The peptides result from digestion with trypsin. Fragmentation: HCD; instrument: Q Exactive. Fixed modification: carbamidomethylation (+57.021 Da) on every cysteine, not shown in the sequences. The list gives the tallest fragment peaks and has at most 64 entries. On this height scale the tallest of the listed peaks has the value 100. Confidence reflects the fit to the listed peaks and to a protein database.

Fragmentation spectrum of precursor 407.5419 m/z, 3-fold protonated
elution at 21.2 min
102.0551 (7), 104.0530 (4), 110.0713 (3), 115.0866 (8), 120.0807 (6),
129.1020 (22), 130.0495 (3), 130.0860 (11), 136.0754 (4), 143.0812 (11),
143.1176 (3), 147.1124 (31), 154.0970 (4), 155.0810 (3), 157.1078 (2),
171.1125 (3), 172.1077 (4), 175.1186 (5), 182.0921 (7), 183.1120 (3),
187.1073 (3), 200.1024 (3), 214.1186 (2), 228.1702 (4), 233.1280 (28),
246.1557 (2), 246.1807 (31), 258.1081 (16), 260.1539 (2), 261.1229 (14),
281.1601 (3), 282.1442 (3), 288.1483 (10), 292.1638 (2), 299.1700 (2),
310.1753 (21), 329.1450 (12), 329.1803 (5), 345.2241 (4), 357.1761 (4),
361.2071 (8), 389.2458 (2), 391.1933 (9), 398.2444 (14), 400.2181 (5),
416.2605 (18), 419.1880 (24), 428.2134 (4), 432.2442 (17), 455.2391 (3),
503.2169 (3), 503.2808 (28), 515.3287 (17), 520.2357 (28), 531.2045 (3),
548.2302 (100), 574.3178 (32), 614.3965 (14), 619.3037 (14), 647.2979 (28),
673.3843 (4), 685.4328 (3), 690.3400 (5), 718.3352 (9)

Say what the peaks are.
548.2302 -> b4; 574.3178 -> y6; 246.1807 -> y2; 147.1124 -> y1; 520.2357 -> a4; 503.2808 -> y5; 647.2979 -> b5; 419.1880 -> b3; 129.1020 -> y1-H2O; 432.2442 -> y4; 258.1081 -> int(AAD); 619.3037 -> a5; 329.1450 -> int(AAAD); 130.0860 -> y1-NH3; 143.0812 -> int(AA); 288.1483 -> b2; 391.1933 -> a3; 718.3352 -> b6; 115.0866 -> int(AA-CO); 361.2071 -> y3; 102.0551 -> immonium E; 690.3400 -> a6; 104.0530 -> immonium M; 357.1761 -> int(AADV); 228.1702 -> y2-H2O; 673.3843 -> y7; 171.1125 -> int(VA); 531.2045 -> b4-NH3; 143.1176 -> int(VA-CO); 214.1186 -> int(AAA); 260.1539 -> a2

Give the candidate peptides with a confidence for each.
RMMEVAAADVK
Reliability: very high, 99%
Runners-up: none found

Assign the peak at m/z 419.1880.
m/z 419.1880 is identified as b3, representing the first 3 residues (RMM), charge 1+.

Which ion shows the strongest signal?
m/z 548.2302 corresponds to b4, i.e. the first 4 residues (RMME), charge 1+.

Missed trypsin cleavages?
Missed after R1; count 1.